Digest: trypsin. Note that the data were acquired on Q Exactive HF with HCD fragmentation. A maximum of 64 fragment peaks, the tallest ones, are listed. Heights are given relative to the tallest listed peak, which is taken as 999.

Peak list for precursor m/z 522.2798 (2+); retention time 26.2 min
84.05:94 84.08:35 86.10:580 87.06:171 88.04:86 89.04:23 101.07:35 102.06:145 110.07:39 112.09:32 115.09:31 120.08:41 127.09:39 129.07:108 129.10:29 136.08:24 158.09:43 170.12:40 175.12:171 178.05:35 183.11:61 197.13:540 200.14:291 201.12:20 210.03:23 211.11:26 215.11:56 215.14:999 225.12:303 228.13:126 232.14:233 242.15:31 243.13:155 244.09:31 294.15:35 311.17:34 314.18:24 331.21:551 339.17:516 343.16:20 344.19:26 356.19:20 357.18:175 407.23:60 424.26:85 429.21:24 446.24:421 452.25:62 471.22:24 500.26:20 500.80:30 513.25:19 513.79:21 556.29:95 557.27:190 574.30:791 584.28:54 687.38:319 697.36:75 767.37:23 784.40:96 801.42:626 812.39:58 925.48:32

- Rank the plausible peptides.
  EINIQDVGR - very high

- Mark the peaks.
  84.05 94 Imm-E-H2O
84.08 35 unknown
86.10 580 Imm-L/I
87.06 171 Imm-N
88.04 86 Imm-D
89.04 23 unknown
101.07 35 Imm-Q
102.06 145 a1
110.07 39 unknown
112.09 32 Imm-R-NH3
115.09 31 unknown
120.08 41 unknown
127.09 39 unknown
129.07 108 unknown
129.10 29 unknown
136.08 24 unknown
158.09 43 y1-NH3
170.12 40 unknown
175.12 171 y1
178.05 35 unknown
183.11 61 unknown
197.13 540 unknown
200.14 291 int IN-CO
201.12 20 unknown
210.03 23 unknown
211.11 26 unknown
215.11 56 y2-NH3
215.14 999 a2
225.12 303 b2-H2O
228.13 126 int IN
232.14 233 y2
242.15 31 int IQ
243.13 155 b2
244.09 31 int QD
294.15 35 unknown
311.17 34 unknown
314.18 24 y3-NH3
331.21 551 y3
339.17 516 b3-H2O
343.16 20 int QDV
344.19 26 y6++
356.19 20 int NIQ
357.18 175 b3
407.23 60 unknown
424.26 85 unknown
429.21 24 y4-NH3
446.24 421 y4
452.25 62 b4-H2O
471.22 24 int NIQD
500.26 20 unknown
500.80 30 unknown
513.25 19 unknown
513.79 21 unknown
556.29 95 y5-H2O
557.27 190 y5-NH3
574.30 791 y5
584.28 54 unknown
687.38 319 y6
697.36 75 unknown
767.37 23 unknown
784.40 96 y7-NH3
801.42 626 y7
812.39 58 unknown
925.48 32 unknown

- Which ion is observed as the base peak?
  That's a2 at m/z 215.14, in other words the first 2 residues (EI), charge 1+, minus CO.

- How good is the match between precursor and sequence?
  Against the calculated m/z of 522.2776, the error is +4.1 ppm.